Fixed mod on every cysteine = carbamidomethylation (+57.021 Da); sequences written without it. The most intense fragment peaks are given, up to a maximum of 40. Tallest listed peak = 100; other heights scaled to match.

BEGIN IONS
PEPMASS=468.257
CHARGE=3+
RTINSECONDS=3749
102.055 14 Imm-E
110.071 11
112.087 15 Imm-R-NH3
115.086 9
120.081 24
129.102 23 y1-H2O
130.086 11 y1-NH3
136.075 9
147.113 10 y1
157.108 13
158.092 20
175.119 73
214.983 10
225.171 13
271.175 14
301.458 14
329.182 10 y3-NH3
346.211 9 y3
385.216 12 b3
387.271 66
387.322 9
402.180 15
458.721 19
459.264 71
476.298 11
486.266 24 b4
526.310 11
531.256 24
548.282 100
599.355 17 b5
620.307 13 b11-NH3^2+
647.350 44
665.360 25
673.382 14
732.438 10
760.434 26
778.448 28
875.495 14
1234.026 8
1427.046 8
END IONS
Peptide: RLDTLEETVQAK - 0.90
Mods: none
Molecular formula: C59H103N17O22
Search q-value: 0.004
Precursor neutral mass: 1401.749 Da

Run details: The origin of the sample is Sus scrofa domesticus. Cleaved with trypsin. Mass spectrometer Q Exactive HF, fragmentation HCD.